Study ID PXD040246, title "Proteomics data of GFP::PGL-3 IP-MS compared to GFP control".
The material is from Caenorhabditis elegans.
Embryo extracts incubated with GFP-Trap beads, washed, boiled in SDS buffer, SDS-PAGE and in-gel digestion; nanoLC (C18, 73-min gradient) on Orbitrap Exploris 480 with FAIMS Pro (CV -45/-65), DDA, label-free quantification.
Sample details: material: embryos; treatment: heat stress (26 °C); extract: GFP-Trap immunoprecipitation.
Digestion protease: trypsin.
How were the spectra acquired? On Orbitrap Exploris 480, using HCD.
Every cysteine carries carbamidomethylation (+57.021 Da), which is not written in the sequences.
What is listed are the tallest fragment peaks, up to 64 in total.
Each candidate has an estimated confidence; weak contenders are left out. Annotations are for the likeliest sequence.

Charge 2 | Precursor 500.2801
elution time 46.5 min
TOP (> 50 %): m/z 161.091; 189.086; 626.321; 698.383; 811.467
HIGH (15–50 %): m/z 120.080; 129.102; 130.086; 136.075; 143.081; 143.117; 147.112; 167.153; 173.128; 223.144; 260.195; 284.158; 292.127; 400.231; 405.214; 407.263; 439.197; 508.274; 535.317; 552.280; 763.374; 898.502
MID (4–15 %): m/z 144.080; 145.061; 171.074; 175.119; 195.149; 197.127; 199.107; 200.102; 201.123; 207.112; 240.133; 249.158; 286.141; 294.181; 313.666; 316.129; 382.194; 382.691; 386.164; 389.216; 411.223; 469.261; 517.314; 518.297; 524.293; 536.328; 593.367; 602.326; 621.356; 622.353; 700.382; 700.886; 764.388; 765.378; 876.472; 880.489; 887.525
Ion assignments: {"147.112": "y1 +K", "260.195": "y2 +L", "407.263": "y3 +F", "535.317": "y4 +Q", "698.383": "y5 +Y", "811.467": "y6 +L", "898.502": "y7 +S", "189.086": "b2 +TS", "129.102": "y1-H2O", "130.086": "y1-NH3", "517.314": "y4-H2O", "518.297": "y4-NH3", "880.489": "y7-H2O", "171.074": "b2-H2O", "284.158": "b3-H2O", "161.091": "a2", "173.128": "internal SL-CO", "201.123": "internal SL", "292.127": "internal YQ", "389.216": "internal QFL", "405.214": "internal LYQ", "439.197": "internal YQF", "552.280": "internal LYQF", "120.080": "imm F", "136.075": "imm Y"}
Putative peptide: TSLYQFLK - secure
Mods: none; Chemical formula: C48H74N10O13; Calculated mass: 998.5437 Da; Precursor mass error: +2.0 ppm; Backbone bonds with an ion: 7 of 7; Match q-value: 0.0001; Precursor neutral mass: 998.546 Da; Order not shown by the fragments: none